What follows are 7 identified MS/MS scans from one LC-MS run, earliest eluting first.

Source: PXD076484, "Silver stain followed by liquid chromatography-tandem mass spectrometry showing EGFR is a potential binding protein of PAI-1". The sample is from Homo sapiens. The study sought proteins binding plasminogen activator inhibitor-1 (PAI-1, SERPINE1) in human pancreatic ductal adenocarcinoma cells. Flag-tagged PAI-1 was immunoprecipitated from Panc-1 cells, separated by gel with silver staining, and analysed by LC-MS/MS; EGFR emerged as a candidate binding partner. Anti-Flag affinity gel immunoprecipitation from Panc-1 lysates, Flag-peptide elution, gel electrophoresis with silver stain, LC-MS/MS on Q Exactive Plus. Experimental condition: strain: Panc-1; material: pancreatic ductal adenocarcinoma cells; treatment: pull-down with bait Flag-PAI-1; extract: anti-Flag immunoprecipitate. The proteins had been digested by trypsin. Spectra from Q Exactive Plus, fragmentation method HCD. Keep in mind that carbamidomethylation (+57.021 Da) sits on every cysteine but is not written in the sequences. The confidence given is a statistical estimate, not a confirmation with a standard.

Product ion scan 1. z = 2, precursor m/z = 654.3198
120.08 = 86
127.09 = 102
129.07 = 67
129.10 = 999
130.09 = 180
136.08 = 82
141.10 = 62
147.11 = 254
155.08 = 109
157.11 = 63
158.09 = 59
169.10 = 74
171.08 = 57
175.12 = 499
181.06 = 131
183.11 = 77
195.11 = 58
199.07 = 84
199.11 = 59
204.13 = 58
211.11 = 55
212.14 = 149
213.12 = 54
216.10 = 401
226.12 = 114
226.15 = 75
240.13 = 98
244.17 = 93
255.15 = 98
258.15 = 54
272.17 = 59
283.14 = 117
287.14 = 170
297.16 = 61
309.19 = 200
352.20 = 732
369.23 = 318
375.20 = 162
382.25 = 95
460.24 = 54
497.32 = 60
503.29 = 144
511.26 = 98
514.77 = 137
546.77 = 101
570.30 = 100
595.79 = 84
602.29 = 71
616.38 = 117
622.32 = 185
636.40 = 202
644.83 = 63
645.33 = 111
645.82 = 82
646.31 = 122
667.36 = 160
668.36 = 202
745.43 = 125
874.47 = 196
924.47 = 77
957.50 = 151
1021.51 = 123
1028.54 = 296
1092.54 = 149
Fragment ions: [(157.11, "y1-H2O"), (158.09, "y1-NH3"), (175.12, "y1"), (199.07, "b2-NH3"), (216.10, "b2"), (287.14, "b3"), (375.20, "y3"), (503.29, "y4"), (511.26, "y8++"), (514.77, "y9-CH4SO++"), (546.77, "y9++"), (602.29, "y10-NH3++"), (616.38, "y5"), (622.32, "p-CH4SO++"), (745.43, "y6"), (874.47, "y7"), (957.50, "y8-CH4SO"), (1021.51, "y8"), (1028.54, "y9-CH4SO"), (1092.54, "y9")]
Interpretation: SQAM[+15.9949]EELKAER (very high)
Calculated mass: 1306.6187 Da
Share of listed intensity explained: 35%
From protein: RNA polymerase-associated protein RTF1 homolog (RTF1, Q92541)
Species: Homo sapiens

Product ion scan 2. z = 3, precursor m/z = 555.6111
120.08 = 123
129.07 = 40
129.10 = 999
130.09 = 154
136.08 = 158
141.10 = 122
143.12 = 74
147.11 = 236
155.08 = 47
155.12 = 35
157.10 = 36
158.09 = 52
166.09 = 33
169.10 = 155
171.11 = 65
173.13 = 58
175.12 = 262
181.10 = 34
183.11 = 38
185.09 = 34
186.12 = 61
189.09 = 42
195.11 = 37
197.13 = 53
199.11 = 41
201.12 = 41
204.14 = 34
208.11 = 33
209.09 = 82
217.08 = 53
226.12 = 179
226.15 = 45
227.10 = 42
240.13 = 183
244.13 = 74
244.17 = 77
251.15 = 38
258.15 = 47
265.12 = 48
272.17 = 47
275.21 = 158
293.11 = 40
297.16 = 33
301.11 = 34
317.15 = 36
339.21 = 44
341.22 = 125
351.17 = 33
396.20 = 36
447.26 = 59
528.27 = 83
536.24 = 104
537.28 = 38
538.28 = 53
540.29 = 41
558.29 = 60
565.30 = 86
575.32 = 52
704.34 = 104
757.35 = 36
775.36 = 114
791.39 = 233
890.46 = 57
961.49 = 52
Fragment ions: [(129.10, "y1-H2O"), (130.09, "y1-NH3"), (136.08, "imm(Y)"), (147.11, "y1"), (226.12, "b2-H2O"), (227.10, "b2-NH3"), (240.13, "int PAA"), (244.13, "b2"), (258.15, "int AVS"), (275.21, "y2"), (301.11, "int QGD"), (317.15, "b5++"), (339.21, "int PAAV"), (396.20, "y7++"), (447.26, "y4"), (536.24, "b4"), (558.29, "y5-NH3"), (565.30, "y11++"), (575.32, "y5"), (757.35, "b7-H2O"), (775.36, "b7"), (791.39, "y7"), (890.46, "y8"), (961.49, "y9")]
Interpretation: DKYEPAAVSEQGDKK (very high)
Calculated mass: 1663.8053 Da
Share of listed intensity explained: 56%
From protein: Sodium/potassium-transporting ATPase subunit alpha-1 (ATP1A1, P05023)
Species: Homo sapiens

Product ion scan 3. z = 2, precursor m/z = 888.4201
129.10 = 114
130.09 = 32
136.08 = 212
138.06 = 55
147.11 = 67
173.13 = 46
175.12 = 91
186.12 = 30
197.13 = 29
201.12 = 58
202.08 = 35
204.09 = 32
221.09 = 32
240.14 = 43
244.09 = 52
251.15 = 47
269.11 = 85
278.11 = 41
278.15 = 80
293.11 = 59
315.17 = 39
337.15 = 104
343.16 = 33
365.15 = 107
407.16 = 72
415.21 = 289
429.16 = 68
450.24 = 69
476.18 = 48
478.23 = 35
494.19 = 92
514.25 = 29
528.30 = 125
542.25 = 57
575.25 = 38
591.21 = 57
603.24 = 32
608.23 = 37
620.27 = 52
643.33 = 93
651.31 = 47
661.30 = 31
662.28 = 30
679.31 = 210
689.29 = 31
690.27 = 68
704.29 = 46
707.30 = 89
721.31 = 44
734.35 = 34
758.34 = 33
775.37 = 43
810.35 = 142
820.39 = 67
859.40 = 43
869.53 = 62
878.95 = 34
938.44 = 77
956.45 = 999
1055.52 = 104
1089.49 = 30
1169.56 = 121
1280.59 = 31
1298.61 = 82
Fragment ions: [(129.10, "y1-H2O"), (130.09, "y1-NH3"), (136.08, "imm(Y)"), (147.11, "y1"), (173.13, "a2"), (197.13, "int VP"), (201.12, "b2"), (202.08, "int SGG"), (221.09, "int GY"), (240.14, "b3-H2O"), (244.09, "int EN"), (251.15, "int IH"), (269.11, "int HM"), (278.11, "int GGY"), (278.15, "y2"), (293.11, "int YE"), (315.17, "b4"), (343.16, "int ENV"), (365.15, "int SGGY"), (407.16, "int YEN"), (415.21, "y3"), (429.16, "int PTDD"), (450.24, "a5"), (478.23, "b5"), (528.30, "y4"), (542.25, "int PTDDI"), (643.33, "y5"), (679.31, "int PTDDIH"), (704.29, "b7-NH3"), (721.31, "b7"), (820.39, "b8"), (859.40, "y7"), (938.44, "y8-H2O"), (956.45, "y8"), (1055.52, "y9"), (1169.56, "y10"), (1280.59, "y11-H2O"), (1298.61, "y11")]
Interpretation: ISGGYENVPTDDIHMK (very high)
Calculated mass: 1774.8196 Da
Share of listed intensity explained: 74%
From protein: Procollagen-lysine,2-oxoglutarate 5-dioxygenase 2 (PLOD2, O00469)
Species: Homo sapiens

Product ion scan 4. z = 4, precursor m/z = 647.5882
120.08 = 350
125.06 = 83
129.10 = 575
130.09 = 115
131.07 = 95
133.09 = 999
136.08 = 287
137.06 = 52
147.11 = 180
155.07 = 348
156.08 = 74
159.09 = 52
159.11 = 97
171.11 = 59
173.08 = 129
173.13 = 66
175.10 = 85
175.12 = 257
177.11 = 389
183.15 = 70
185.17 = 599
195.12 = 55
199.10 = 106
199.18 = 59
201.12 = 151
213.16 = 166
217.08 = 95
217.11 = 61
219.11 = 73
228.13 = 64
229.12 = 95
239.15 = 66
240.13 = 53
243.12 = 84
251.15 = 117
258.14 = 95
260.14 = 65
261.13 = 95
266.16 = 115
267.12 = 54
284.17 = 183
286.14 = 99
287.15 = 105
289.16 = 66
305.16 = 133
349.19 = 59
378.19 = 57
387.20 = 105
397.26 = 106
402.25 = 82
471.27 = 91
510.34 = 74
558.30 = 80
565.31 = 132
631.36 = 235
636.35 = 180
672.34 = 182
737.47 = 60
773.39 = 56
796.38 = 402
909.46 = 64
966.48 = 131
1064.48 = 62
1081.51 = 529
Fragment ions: [(120.08, "imm(F)"), (129.10, "y1-H2O"), (130.09, "y1-NH3"), (147.11, "y1"), (266.16, "y2-H2O"), (284.17, "y2"), (378.19, "b7-H2O++"), (387.20, "b7++"), (397.26, "y3"), (471.27, "b4"), (510.34, "y4"), (558.30, "b5"), (672.34, "b6"), (737.47, "y6"), (773.39, "b7")]
Interpretation: SRLNSNTQGEMKFEVENLILHK (high)
Calculated mass: 2586.3224 Da
Share of listed intensity explained: 24%
From protein: Urokinase-type plasminogen activator (PLAU, P00749)
Species: Homo sapiens

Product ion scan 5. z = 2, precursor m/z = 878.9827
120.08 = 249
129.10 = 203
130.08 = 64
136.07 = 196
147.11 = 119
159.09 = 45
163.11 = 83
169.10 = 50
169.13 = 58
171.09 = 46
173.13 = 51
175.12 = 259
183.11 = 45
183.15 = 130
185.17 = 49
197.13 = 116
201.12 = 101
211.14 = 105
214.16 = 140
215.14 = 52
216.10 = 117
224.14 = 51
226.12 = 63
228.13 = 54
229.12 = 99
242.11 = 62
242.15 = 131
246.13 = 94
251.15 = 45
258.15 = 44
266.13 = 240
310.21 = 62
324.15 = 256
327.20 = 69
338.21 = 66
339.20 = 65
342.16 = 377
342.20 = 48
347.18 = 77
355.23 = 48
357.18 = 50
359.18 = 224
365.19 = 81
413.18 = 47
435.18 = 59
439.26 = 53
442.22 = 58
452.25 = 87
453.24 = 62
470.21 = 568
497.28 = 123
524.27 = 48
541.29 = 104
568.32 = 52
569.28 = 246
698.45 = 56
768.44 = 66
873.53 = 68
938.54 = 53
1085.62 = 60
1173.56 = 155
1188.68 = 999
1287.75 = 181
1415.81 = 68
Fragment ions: [(120.08, "imm(F)"), (169.10, "int AP"), (169.13, "int VP-CO"), (175.12, "y1"), (183.15, "int PI-CO"), (197.13, "int VP"), (211.14, "int PI"), (228.13, "int QV"), (266.13, "int HQ"), (310.21, "int PIV"), (324.15, "b3-H2O"), (342.16, "b3"), (365.19, "int HQV"), (442.22, "a4"), (470.21, "b4"), (541.29, "a5"), (569.28, "b5"), (873.53, "y7"), (1188.68, "y10"), (1287.75, "y11"), (1415.81, "y12")]
Interpretation: GFHQVPFAPIVFIER (high)
Calculated mass: 1755.9461 Da
Share of listed intensity explained: 56%
From protein: Glutamine--tRNA ligase (QARS1, P47897)
Species: Homo sapiens

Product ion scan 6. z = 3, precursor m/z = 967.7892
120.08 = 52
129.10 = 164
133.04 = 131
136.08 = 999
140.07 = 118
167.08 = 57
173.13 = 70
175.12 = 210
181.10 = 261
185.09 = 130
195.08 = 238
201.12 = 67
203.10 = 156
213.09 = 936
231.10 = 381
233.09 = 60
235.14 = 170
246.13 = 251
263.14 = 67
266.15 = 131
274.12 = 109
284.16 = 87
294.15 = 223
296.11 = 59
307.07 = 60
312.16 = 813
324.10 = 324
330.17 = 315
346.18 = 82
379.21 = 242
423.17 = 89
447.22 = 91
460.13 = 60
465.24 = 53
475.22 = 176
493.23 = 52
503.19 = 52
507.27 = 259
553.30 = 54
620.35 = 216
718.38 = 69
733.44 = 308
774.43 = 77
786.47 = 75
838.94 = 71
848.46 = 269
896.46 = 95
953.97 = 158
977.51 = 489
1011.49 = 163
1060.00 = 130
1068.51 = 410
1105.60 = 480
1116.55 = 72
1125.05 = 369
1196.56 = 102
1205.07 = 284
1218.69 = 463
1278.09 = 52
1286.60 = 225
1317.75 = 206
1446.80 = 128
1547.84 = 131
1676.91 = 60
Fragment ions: [(120.08, "imm(F)"), (133.04, "imm(C(cam))"), (136.08, "imm(Y)"), (173.13, "int TV-CO"), (175.12, "y1"), (201.12, "int TV"), (203.10, "a2"), (213.09, "b2-H2O"), (231.10, "b2"), (235.14, "int VY-CO"), (246.13, "int CL-CO"), (263.14, "int VY"), (274.12, "int CL"), (296.11, "int YC-CO"), (312.16, "b3-H2O"), (324.10, "int YC"), (330.17, "b3"), (379.21, "y3"), (423.17, "int VYC"), (460.13, "int NDDD"), (465.24, "a4"), (475.22, "b4-H2O"), (493.23, "b4"), (503.19, "int CLND"), (507.27, "y4"), (553.30, "y9++"), (620.35, "y5"), (733.44, "y6"), (774.43, "y13++"), (838.94, "y14++"), (848.46, "y7"), (896.46, "y15++"), (953.97, "y16++"), (977.51, "y8"), (1011.49, "y17++"), (1060.00, "y18-NH3++"), (1068.51, "y18++"), (1105.60, "y9"), (1116.55, "y19-NH3++"), (1125.05, "y19++"), (1196.56, "y20-NH3++"), (1205.07, "y20++"), (1218.69, "y10"), (1278.09, "y21-NH3++"), (1286.60, "y21++"), (1317.75, "y11"), (1446.80, "y12"), (1547.84, "y13")]
Interpretation: ETVYCLNDDDETEVLKEDIIQGFR (very high)
Calculated mass: 2900.3386 Da
Share of listed intensity explained: 85%
From protein: X-ray repair cross-complementing protein 5 (XRCC5, P13010)
Species: Homo sapiens

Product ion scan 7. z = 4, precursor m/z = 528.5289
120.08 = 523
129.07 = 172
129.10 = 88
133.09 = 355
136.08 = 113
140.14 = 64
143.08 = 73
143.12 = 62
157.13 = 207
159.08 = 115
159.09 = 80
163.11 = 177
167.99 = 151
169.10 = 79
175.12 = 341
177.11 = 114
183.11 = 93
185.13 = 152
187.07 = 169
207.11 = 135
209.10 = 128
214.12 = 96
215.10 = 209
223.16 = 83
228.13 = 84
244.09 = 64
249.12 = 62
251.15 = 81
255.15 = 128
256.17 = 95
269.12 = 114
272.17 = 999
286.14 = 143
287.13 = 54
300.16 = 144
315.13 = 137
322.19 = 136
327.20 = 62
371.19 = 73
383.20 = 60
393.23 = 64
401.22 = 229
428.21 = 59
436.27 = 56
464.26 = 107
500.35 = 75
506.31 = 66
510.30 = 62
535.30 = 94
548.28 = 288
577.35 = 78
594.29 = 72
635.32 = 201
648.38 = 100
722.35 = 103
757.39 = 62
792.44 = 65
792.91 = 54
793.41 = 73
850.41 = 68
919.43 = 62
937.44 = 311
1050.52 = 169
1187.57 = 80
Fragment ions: [(120.08, "imm(F)"), (129.07, "b2"), (143.08, "int AA"), (157.13, "int AL-CO"), (159.08, "int AS"), (175.12, "y1"), (185.13, "int AL"), (187.07, "int DA"), (209.10, "int AH"), (214.12, "int AAA"), (215.10, "int VD"), (228.13, "b3"), (255.15, "y2-NH3"), (256.17, "int ALA"), (272.17, "y2"), (286.14, "int AVD"), (300.16, "int DAL"), (322.19, "int LAH"), (327.20, "int ALAA"), (371.19, "int DALA"), (383.20, "y3-H2O"), (393.23, "int ALAH"), (401.22, "y3"), (548.28, "y4"), (594.29, "y11++"), (635.32, "y5"), (722.35, "y6"), (757.39, "y15++"), (792.91, "y16++"), (793.41, "y16++ iso1"), (850.41, "y8"), (919.43, "y9-H2O"), (937.44, "y9"), (1050.52, "y10"), (1187.57, "y11")]
Interpretation: GAVDALAAALAHISGASSFEPR (very high)
Calculated mass: 2110.0807 Da
Share of listed intensity explained: 67%
From protein: ATP-dependent RNA helicase DDX50 (DDX50, Q9BQ39)
Species: Homo sapiens